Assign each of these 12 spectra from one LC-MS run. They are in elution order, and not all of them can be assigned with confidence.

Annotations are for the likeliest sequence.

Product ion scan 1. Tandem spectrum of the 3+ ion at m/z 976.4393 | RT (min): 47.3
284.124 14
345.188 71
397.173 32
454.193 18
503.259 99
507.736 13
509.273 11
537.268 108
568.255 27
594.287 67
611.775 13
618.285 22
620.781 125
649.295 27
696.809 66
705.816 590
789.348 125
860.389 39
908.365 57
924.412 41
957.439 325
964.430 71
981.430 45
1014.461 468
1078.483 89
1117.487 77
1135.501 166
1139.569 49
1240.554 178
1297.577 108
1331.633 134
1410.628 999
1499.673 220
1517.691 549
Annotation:
345.188 → y3
503.259 → y5
618.285 → y6
789.348 → y8
860.389 → y9
957.439 → y10
1014.461 → y11
507.736 → y11^2+
1240.554 → y13
620.781 → y13^2+
1297.577 → y14
649.295 → y14^2+
1410.628 → y15
705.816 → y15^2+
284.124 → b3
537.268 → b6
594.287 → b7
964.430 → b11
1078.483 → b12
1135.501 → b13
1331.633 → b15
1517.691 → b17
611.775 → y13-H2O^2+
696.809 → y15-H2O^2+
1117.487 → b13-H2O
1499.673 → b17-H2O
509.273 → a6
397.173 → internal-EP(ox)GP
454.193 → internal-P(ox)GPEG
Proposed peptides:
* GP(ox)P(ox)GPVGP(ox)P(ox)GSNGPVGEP(ox)GPEGPAGNDGTP(ox)GR: 0.60
* GPP(ox)GP(ox)VGP(ox)P(ox)GSNGPVGEP(ox)GPEGPAGNDGTP(ox)GR: 0.10
* something else: 0.30
The fragments leave the site open.
Precursor neutral mass: 2926.296 Da

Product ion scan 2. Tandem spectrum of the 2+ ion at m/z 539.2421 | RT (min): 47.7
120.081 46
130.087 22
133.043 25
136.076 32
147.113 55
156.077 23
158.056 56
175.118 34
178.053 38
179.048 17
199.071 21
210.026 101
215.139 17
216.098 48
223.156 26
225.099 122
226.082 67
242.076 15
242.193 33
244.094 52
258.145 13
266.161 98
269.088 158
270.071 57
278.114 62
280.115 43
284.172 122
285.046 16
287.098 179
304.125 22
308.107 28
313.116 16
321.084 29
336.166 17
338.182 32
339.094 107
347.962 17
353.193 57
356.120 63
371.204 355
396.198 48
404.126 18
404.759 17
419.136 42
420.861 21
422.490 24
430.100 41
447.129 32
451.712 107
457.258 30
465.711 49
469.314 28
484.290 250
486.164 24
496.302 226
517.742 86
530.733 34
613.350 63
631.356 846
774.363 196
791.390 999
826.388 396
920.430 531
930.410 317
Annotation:
147.113 → y1
284.172 → y2
371.204 → y3
484.290 → y4
631.356 → y5
791.390 → y6
396.198 → y6^2+
920.430 → y7
158.056 → b1
287.098 → b2
447.129 → b3
130.087 → y1-NH3
266.161 → y2-H2O
353.193 → y3-H2O
613.350 → y5-H2O
774.363 → y6-NH3
451.712 → y7-H2O^2+
269.088 → b2-H2O
270.071 → b2-NH3
430.100 → b3-NH3
419.136 → a3
530.733 → precursor-NH3^2+
225.099 → internal-SH
280.115 → internal-C(cam)F-CO
308.107 → internal-C(cam)F
338.182 → internal-LSH
120.081 → F immonium
133.043 → C(cam) immonium
Proposed peptides:
* (carb)-NEC(cam)FLSHK: 0.85
* something else: 0.15
Calculated monoisotopic mass: 1076.4709 Da; Mass error: -1.2 ppm; Backbone bonds with an ion: 7 of 7; Precursor neutral mass: 1076.470 Da

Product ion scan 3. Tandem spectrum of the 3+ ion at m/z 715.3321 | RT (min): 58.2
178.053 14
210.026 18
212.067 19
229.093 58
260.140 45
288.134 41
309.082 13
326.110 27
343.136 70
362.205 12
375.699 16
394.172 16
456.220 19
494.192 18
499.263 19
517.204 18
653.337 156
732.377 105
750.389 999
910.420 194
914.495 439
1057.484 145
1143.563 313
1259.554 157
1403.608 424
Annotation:
362.205 → y3
499.263 → y4
653.337 → y6
750.389 → y7
375.699 → y7^2+
910.420 → y8
1057.484 → y9
1259.554 → y11
1403.608 → y13
229.093 → b2
343.136 → b3
456.220 → b4
732.377 → y7-H2O
212.067 → b2-NH3
326.110 → b3-NH3
Proposed peptides:
* NNNISVVGSSDFC(cam)PPGHNTK: 0.99
Calculated monoisotopic mass: 2142.9753 Da; Mass error: -0.4 ppm; Backbone bonds with an ion: 11 of 19; Precursor neutral mass: 2142.974 Da

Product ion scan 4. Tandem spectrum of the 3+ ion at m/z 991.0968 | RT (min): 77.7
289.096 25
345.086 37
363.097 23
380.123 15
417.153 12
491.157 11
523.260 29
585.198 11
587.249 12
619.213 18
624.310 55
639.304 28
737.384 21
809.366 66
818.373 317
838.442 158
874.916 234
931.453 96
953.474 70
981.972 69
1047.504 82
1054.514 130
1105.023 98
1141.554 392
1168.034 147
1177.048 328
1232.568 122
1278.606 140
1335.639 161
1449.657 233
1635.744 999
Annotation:
523.260 → y5
624.310 → y6
737.384 → y7
838.442 → y8
953.474 → y9
1054.514 → y10
1141.554 → y11
1278.606 → y12
1335.639 → y13
1449.657 → y14
1635.744 → y16
818.373 → y16^2+
874.916 → y17^2+
931.453 → y18^2+
981.972 → y19^2+
1047.504 → y20^2+
1105.023 → y21^2+
1177.048 → y23^2+
363.097 → b3
491.157 → b4
619.213 → b5
809.366 → y16-H2O^2+
1168.034 → y23-H2O^2+
1232.568 → y24-NH3^2+
345.086 → b3-H2O
289.096 → internal-C(cam)Q
417.153 → internal-C(cam)QQ
Proposed peptides:
* DSC(cam)QQGSN(deam)MTLIGENGHSTDTLTGSGFR: 0.90
Calculated monoisotopic mass: 2970.2720 Da; Mass error: -1.1 ppm; Backbone bonds with an ion: 19 of 27; Precursor neutral mass: 2970.269 Da

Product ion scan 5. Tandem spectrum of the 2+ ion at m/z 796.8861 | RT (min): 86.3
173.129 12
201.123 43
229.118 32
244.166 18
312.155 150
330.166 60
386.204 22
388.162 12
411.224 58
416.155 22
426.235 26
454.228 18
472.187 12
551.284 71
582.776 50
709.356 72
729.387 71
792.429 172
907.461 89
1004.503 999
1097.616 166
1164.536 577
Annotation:
551.284 → y4
792.429 → y7
907.461 → y8
454.228 → y8^2+
1004.503 → y9
1164.536 → y10
582.776 → y10^2+
229.118 → b2
330.166 → b3
386.204 → y3-H2O
312.155 → b3-H2O
411.224 → b4-H2O
201.123 → a2
472.187 → internal-VC(cam)PD
Proposed peptides:
* N(deam)LTVC(cam)PDGALFEQK: 0.90
Calculated monoisotopic mass: 1591.7552 Da; Mass error: +1.5 ppm; Backbone bonds with an ion: 7 of 13; Precursor neutral mass: 1591.758 Da

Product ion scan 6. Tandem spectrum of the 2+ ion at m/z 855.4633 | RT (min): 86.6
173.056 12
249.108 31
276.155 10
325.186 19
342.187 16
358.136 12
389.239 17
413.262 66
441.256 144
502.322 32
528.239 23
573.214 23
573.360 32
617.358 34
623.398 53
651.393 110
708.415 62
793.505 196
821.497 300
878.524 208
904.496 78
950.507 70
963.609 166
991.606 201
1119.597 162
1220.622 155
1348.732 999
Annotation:
249.108 → y2
342.187 → b4
441.256 → b5
651.393 → b7
708.415 → b8
821.497 → b9
878.524 → b10
991.606 → b11
617.358 → b14^2+
1348.732 → b15
413.262 → a5
623.398 → a7
793.505 → a9
963.609 → a11
325.186 → internal-GAVP
358.136 → internal-GNAD
Proposed peptides:
* RGGAVPIGIGIGNADITE: 0.99
Calculated monoisotopic mass: 1708.9108 Da; Mass error: +0.7 ppm; Backbone bonds with an ion: 10 of 17; Precursor neutral mass: 1708.912 Da

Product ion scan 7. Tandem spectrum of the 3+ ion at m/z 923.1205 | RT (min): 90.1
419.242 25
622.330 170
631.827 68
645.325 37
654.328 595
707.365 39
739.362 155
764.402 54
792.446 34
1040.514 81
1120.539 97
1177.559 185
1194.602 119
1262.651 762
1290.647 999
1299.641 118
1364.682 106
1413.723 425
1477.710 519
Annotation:
419.242 → y3
792.446 → y6
1194.602 → y10
654.328 → y11^2+
1364.682 → y12
1477.710 → y13
739.362 → y13^2+
764.402 → b8
1120.539 → b12
1177.559 → b13
1290.647 → b14
622.330 → y11-CH4SO^2+
645.325 → y11-H2O^2+
1413.723 → y13-CH4SO
707.365 → y13-CH4SO^2+
1262.651 → a14
Proposed peptides:
* GPP(ox)GRP(ox)GLP(ox)GADGLP(ox)GP(ox)P(ox)GTMLM(ox)LPFR: 0.15
* GPP(ox)GRP(ox)GLP(ox)GADGLP(ox)GP(ox)P(ox)GTM(ox)LMLPFR: 0.05
* GPP(ox)GRP(ox)GLP(ox)GADGLP(ox)GPP(ox)GTM(ox)LM(ox)LPFR: 0.05
* something else: 0.75
The fragments leave the site open.
Precursor neutral mass: 2766.340 Da

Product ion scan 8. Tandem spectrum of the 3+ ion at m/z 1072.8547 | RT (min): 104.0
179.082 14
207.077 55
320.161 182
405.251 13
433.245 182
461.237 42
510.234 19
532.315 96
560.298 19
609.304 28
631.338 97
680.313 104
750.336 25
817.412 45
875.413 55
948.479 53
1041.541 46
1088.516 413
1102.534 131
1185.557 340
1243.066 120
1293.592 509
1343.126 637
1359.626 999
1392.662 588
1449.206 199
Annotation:
461.237 → y4
560.298 → y5
631.338 → y6
875.413 → y8
1102.534 → y11
1359.626 → y13
680.313 → y13^2+
1088.516 → y20^2+
1185.557 → y22^2+
1243.066 → y23^2+
1343.126 → y25^2+
1392.662 → y26^2+
1449.206 → y27^2+
207.077 → b1
320.161 → b2
433.245 → b3
532.315 → b4
1041.541 → b9
179.082 → a1
405.251 → a3
Proposed peptides:
* (carb)-YLIVVTDGHPLEGYKEPC(cam)GGLEDAVNEAK: 0.30
* something else: 0.70
Precursor neutral mass: 3215.542 Da

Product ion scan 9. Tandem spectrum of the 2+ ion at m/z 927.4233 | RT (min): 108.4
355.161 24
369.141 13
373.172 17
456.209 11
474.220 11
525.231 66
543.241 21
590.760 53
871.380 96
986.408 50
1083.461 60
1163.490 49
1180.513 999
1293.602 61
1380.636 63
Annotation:
871.380 → y6
986.408 → y7
1083.461 → y8
1180.513 → y9
590.760 → y9^2+
1293.602 → y10
1380.636 → y11
373.172 → b3
474.220 → b4
1163.490 → y9-NH3
355.161 → b3-H2O
456.209 → b4-H2O
543.241 → b5-H2O
Proposed peptides:
* (carb)-ISETSLPPDMYEC(cam)LR: 0.85
* something else: 0.15
Calculated monoisotopic mass: 1852.8335 Da; Mass error: -0.8 ppm; Backbone bonds with an ion: 7 of 14; Precursor neutral mass: 1852.832 Da

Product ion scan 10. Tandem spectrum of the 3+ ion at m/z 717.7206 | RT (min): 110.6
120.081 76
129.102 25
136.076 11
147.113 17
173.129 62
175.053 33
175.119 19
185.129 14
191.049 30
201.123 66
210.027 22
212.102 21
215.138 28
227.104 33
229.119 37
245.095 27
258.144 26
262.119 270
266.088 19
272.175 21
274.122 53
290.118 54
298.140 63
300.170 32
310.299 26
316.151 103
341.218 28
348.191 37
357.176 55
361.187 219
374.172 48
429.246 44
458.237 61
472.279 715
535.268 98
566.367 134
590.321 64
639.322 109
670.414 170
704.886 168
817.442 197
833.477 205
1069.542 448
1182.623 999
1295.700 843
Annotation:
147.113 → y1
348.191 → y3
590.321 → y5
817.442 → y7
1069.542 → y9
535.268 → y9^2+
1182.623 → y10
1295.700 → y11
704.886 → y12^2+
201.123 → b2
316.151 → b3
129.102 → y1-H2O
298.140 → b3-H2O
173.129 → a2
229.119 → internal-DL
272.175 → internal-WL-CO
300.170 → internal-WL
341.218 → internal-NLL
357.176 → internal-DLQ
Proposed peptides:
* VTDLQWLILDHNLLENSK: 0.99
Calculated monoisotopic mass: 2150.1372 Da; Mass error: +1.3 ppm; Backbone bonds with an ion: 10 of 17; Precursor neutral mass: 2150.140 Da

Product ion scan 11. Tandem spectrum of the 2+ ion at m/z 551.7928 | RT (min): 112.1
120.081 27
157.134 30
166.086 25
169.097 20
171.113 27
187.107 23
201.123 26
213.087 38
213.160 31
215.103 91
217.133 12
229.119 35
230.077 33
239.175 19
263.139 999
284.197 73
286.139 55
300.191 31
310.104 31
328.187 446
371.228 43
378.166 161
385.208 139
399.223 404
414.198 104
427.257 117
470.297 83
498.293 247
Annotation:
166.086 → y1
263.139 → y2
378.166 → y3
215.103 → b2
328.187 → b3
427.257 → b4
498.293 → b5
187.107 → a2
300.191 → a3
470.297 → a5
171.113 → internal-VA
201.123 → internal-DI-CO
213.087 → internal-DP
213.160 → internal-IV
229.119 → internal-DI
230.077 → internal-ND
284.197 → internal-IVA
399.223 → internal-DIVA
414.198 → internal-AIND
120.081 → F immonium
Proposed peptides:
* VDIVAINDPF: 0.99
Calculated monoisotopic mass: 1101.5706 Da; Mass error: +0.4 ppm; Backbone bonds with an ion: 7 of 9; Precursor neutral mass: 1101.571 Da

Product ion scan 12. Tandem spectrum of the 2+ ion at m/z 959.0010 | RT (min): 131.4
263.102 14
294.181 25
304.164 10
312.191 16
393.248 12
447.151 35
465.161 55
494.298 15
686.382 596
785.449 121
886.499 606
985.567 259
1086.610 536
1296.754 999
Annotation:
686.382 → y6
785.449 → y7
886.499 → y8
985.567 → y9
1086.610 → y10
1296.754 → y12
304.164 → b2
263.102 → internal-FD
294.181 → internal-PIT-H2O
312.191 → internal-PIT
465.161 → internal-FDSD
Proposed peptides:
* (carb)-LFDSDPITVTVPVEVSR: 0.35
* something else: 0.65
Precursor neutral mass: 1915.987 Da

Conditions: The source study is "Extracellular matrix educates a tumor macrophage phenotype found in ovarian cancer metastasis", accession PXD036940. The biological source of the sample is Homo sapiens. The study asks whether the tumor extracellular matrix directly educates tumor-associated macrophage phenotypes in ovarian cancer omental metastasis. Patient metastatic tissues were decellularized, and their ECM composition was profiled by ECM-focused proteomics; these profiles were grouped into ECM composition groups and related to disease score and immune cell counts. Monocytes were then cultured on the decellularized tissues. Sample conditions: clinical group: ovarian cancer metastasis; extract: ECM enrichment, urea solubilization, trypsin digest. Peptides were produced with trypsin as the protease. MS instrument: Q Exactive.